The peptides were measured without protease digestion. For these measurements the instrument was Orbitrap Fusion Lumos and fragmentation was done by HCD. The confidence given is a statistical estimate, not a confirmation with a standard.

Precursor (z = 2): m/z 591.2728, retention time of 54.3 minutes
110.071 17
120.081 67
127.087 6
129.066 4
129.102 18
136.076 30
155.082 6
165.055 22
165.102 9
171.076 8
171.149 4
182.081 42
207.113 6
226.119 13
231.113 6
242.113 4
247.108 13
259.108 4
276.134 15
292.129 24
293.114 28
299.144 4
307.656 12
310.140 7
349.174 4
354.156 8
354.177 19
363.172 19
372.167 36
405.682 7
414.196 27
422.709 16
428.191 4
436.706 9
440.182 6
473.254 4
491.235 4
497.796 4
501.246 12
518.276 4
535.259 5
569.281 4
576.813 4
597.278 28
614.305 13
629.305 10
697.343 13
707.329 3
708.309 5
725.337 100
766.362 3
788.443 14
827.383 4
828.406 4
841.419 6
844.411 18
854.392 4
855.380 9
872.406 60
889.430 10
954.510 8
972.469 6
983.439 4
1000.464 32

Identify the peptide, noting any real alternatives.
SFHPQQFQY, high

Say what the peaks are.
* 110.071 = imm H
* 120.081 = imm F
* 136.076 = imm Y
* 182.081 = y1
* 207.113 = a2
* 226.119 = internal PQ
* 276.134 = internal QF
* 292.129 = y2-H2O
* 293.114 = y2-NH3
* 299.144 = b5^2
* 310.140 = y2
* 354.156 = b3-H2O
* 354.177 = internal PQQ
* 363.172 = b6^2
* 372.167 = b3
* 428.191 = b7-NH3^2
* 436.706 = b7^2
* 440.182 = y3-NH3
* 491.235 = internal HPQQ
* 501.246 = internal PQQF
* 569.281 = a5
* 597.278 = b5
* 629.305 = internal PQQFQ
* 697.343 = a6
* 707.329 = b6-H2O
* 708.309 = b6-NH3
* 725.337 = b6
* 844.411 = a7
* 854.392 = b7-H2O
* 855.380 = b7-NH3
* 872.406 = b7
* 972.469 = a8
* 983.439 = b8-NH3
* 1000.464 = b8

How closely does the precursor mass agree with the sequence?
Theory gives m/z 591.2724; the error is then +0.8 ppm.

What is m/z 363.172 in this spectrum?
At m/z 363.172 the ion is b6^2, which denotes the first 6 residues (SFHPQQ), charge 2+.